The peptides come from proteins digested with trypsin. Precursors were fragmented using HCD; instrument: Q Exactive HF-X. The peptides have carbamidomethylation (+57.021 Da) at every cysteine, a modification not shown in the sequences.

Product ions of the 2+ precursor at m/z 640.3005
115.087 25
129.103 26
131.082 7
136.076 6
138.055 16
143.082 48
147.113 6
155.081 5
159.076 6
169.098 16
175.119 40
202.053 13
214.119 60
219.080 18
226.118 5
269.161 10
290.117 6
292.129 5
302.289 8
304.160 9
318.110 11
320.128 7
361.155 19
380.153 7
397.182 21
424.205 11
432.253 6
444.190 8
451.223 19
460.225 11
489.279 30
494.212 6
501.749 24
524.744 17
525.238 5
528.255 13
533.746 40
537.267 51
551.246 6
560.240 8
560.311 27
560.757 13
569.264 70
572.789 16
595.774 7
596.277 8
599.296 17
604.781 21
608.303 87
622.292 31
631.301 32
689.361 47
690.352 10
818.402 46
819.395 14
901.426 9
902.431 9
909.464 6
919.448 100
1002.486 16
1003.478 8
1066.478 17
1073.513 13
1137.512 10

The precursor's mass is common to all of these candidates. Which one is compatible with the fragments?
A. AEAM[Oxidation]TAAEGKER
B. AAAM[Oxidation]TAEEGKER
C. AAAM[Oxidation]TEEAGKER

Select C (AAAM[Oxidation]TEEAGKER). A count of matched b and y ions gives 6 for A, 15 for B and 17 for C.

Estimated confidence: 99%
Assignments: y8 = 919.448 | precursor-64^2 = 608.303 | y10^2 = 569.264 | b3 = 214.119 | y10-64^2 = 537.267 | b2 = 143.082 | y6 = 689.361 | y7 = 818.402 | y1 = 175.119 | y9^2 = 533.746 | precursor-18^2 = 631.301 | y4 = 489.279 | y5 = 560.311 | a2 = 115.087 | y9-64^2 = 501.749 | y11^2 = 604.781 | b4 = 361.155 | y8-18^2 = 451.223 | internal-AM[Oxidation] = 219.080 | y9-18^2 = 524.744 | y9 = 1066.478 | y9-64 = 1002.486 | y10-17^2 = 560.757 | y8^2 = 460.225 | y10 = 1137.512 | y2 = 304.160 | y8-17 = 902.431 | y8-18 = 901.426 | b5-18 = 444.190 | y11-17^2 = 596.277 | internal-AM[Oxidation]T = 320.128 | y11-18^2 = 595.774 | y3 = 432.253 | internal-AAM[Oxidation] = 290.117 | y9-17^2 = 525.238